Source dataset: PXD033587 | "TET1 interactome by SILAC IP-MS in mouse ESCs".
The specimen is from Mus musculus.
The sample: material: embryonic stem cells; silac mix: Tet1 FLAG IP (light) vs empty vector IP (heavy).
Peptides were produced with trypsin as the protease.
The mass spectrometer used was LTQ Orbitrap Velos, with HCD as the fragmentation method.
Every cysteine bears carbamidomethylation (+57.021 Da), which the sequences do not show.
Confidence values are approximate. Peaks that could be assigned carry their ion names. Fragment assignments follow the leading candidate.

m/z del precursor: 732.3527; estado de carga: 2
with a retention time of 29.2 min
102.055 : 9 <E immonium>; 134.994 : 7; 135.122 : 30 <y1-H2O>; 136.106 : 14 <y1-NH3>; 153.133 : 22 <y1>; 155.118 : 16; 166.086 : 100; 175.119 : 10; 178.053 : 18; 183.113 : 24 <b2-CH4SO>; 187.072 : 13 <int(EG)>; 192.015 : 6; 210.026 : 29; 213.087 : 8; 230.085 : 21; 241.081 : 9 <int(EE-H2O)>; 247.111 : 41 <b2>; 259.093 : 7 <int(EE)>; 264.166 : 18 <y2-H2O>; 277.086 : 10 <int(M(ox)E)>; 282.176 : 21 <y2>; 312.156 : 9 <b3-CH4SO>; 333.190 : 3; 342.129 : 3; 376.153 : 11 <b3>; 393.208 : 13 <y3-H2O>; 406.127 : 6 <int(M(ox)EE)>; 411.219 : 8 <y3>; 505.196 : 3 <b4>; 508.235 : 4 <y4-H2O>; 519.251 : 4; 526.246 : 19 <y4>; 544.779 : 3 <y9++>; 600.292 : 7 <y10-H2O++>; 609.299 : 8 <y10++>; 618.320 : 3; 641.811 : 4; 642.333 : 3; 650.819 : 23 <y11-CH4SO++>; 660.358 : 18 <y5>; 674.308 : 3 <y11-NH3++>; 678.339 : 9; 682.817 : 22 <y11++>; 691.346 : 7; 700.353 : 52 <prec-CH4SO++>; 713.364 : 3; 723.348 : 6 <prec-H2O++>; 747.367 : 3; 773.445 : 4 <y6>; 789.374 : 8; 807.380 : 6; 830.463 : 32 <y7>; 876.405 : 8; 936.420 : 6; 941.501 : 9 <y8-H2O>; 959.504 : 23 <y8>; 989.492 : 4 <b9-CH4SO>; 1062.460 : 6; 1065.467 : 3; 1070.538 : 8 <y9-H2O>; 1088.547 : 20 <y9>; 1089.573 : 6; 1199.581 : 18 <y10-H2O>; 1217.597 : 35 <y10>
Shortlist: {"VM(ox)EEEGLK(+6)DEEK(+6)": "99%"}
Elemental formula: C47[13C]12H98N14O26S | Precursor mass error: +0.6 ppm | Backbone bonds with an ion: 11 of 11 | Organism: Mus musculus